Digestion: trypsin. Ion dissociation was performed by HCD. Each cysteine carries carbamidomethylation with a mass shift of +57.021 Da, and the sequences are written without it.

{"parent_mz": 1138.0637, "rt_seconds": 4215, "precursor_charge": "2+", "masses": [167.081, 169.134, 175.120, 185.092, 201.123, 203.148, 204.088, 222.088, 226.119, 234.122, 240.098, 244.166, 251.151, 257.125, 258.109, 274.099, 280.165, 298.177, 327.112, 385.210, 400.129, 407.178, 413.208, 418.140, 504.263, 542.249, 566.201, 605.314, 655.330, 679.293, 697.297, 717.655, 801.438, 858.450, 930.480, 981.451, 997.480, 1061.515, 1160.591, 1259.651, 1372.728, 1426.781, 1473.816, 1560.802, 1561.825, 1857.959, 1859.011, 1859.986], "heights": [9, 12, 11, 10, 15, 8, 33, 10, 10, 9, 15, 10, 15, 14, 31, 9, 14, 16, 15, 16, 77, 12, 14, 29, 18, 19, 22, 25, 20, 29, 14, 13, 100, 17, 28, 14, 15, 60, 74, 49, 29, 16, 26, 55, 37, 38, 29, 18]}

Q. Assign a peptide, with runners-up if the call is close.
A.
- EQCPSLSTLVVMEPVTDELK, probability 99%

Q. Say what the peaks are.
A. [(504.263, "y4"), (605.314, "y5"), (801.438, "y7"), (930.480, "y8"), (1061.515, "y9"), (1160.591, "y10"), (1259.651, "y11"), (1372.728, "y12"), (1473.816, "y13"), (1560.802, "y14"), (1857.959, "y17"), (258.109, "b2"), (418.140, "b3"), (240.098, "b2-H2O"), (400.129, "b3-H2O"), (697.297, "b6-H2O"), (167.081, "int(PS-H2O)"), (185.092, "int(PS)"), (201.123, "int(SL)"), (280.165, "int(PSL-H2O)"), (298.177, "int(PSL)"), (385.210, "int(PSLS)"), (542.249, "int(PVTDE)"), (655.330, "int(PVTDEL)")]

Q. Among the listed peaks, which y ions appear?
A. y4, y5, y7, y8, y9, y10, y11, y12, y13, y14 and y17.

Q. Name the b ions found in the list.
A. b2 and b3.